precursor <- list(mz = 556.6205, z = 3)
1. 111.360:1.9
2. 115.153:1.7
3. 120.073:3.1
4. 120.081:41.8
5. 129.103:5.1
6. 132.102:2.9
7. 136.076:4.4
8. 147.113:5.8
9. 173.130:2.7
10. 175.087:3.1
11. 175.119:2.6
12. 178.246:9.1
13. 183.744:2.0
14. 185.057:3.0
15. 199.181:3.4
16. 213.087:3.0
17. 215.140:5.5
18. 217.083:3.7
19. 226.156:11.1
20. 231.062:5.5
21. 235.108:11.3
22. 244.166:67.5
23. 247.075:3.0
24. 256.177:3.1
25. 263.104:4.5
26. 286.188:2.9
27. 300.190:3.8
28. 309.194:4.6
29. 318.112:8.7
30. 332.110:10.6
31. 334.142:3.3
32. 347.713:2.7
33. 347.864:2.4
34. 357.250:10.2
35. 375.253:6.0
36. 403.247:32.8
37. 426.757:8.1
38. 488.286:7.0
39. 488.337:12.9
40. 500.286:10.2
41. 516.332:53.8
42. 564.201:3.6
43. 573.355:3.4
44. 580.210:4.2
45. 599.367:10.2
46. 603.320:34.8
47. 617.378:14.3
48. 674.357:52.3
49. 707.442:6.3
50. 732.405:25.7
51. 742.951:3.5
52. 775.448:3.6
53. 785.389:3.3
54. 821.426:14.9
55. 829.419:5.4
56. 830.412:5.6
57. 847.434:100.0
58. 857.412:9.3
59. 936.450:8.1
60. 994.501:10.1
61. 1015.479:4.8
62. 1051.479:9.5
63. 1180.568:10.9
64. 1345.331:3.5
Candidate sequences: {"RVFITDDFADMLPK": 0.99}
Elemental formula: C76H118N18O22S | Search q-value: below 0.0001 | Protein's organism: Caenorhabditis elegans | Order not shown by the fragments: R1-V2
Peaks accounted for: 147.113 y1, 244.166 y2, 357.250 y3, 603.320 y5, 674.357 y6, 821.426 y7, 936.450 y8, 1051.479 y9, 256.177 b2, 403.247 b3, 516.332 b4, 617.378 b5, 309.194 b5 2+, 732.405 b6, 847.434 b7, 994.501 b8, 1180.568 b10, 129.103 y1-H2O, 226.156 y2-H2O, 120.081 b2-NH3 2+, 599.367 b5-H2O, 300.190 b5-H2O 2+, 829.419 b7-H2O, 830.412 b7-NH3, 375.253 a3, 488.337 a4, 215.140 int. IT, 217.083 int. TD, 231.062 int. DD, 235.108 int. DF-CO, 247.075 int. DM, 263.104 int. DF, 318.112 int. ADM, 332.110 int. TDD, 334.142 int. DFA

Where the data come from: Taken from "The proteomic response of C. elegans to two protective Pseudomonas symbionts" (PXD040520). The biological source of the sample is Caenorhabditis elegans. Sample conditions: material: whole body; genotype: wild type; treatment: Pseudomonas lurida MYb11; time: 12 h post L4 (young adult); medium: peptone-free medium plates. Proteolysis was carried out with trypsin. These are HCD spectra acquired on Orbitrap Fusion Lumos.